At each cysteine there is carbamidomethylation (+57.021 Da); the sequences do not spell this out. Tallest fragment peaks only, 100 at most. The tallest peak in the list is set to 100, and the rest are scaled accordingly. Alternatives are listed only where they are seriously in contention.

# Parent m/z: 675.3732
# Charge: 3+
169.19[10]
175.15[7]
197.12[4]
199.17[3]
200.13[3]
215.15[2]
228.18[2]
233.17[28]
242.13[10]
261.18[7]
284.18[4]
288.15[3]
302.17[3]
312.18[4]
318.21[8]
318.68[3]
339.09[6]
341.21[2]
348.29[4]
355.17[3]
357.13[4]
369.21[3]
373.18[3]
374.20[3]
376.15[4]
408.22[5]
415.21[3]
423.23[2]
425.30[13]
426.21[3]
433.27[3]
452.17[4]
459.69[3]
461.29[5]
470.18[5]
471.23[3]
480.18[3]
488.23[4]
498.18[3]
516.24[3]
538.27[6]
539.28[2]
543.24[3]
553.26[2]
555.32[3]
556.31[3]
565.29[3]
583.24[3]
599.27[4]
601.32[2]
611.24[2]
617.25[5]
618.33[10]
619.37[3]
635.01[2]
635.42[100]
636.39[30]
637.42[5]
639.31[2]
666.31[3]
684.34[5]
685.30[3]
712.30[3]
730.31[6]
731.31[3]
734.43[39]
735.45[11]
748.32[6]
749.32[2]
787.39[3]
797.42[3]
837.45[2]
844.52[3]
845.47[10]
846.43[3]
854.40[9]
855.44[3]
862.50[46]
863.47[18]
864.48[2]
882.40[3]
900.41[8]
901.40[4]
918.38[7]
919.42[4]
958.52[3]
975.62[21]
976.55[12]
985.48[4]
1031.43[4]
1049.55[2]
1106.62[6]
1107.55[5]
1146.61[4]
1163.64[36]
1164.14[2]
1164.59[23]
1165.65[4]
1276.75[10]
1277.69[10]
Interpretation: M[+15.9949]LDGTTLLGMLQVPLHLR
Confidence: very strong
Calculated mass: 2023.0958 Da
Precursor error: +1.0 ppm
Explained intensity: 64%
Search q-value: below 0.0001
Protein match: Polyamine aminopropyltransferase (speE, Q117N7)
Residues: 271-288
Protein's organism: Trichodesmium erythraeum
Stretches of unproven order: M1-L2, T5-L7
Fragment ions: 175.15 y1, 288.15 y2, 425.30 y3, 538.27 y4, 635.42 y5, 734.43 y6, 862.50 y7, 975.62 y8, 1106.62 y9, 1163.64 y10, 1276.75 y11, 261.18 b2, 376.15 b3, 433.27 b4, 748.32 b7, 918.38 b9, 1049.55 b10, 408.22 y3-NH3, 618.33 y5-NH3, 845.47 y7-NH3, 415.21 b4-H2O, 730.31 b7-H2O, 233.17 a2, 426.21 y3 13C, 539.28 y4 13C, 619.37 y5-NH3 13C, 636.39 y5 13C, 731.31 b7-H2O 13C, 735.45 y6 13C, 749.32 b7 13C, 846.43 y7-NH3 13C, 863.47 y7 13C, 919.42 b9 13C, 976.55 y8 13C, 1107.55 y9 13C

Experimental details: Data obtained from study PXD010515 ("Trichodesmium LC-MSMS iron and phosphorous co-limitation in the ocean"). This one is from Trichodesmium erythraeum IMS101. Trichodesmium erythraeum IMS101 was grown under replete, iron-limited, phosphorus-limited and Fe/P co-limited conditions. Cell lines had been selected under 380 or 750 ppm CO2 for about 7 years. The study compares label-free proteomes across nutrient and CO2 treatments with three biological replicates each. Conditions of this sample: strain: IMS101. Proteins were subjected to digestion with trypsin. The measurements were made on Orbitrap Fusion. The fragment scans are low resolution (about ±0.5 m/z).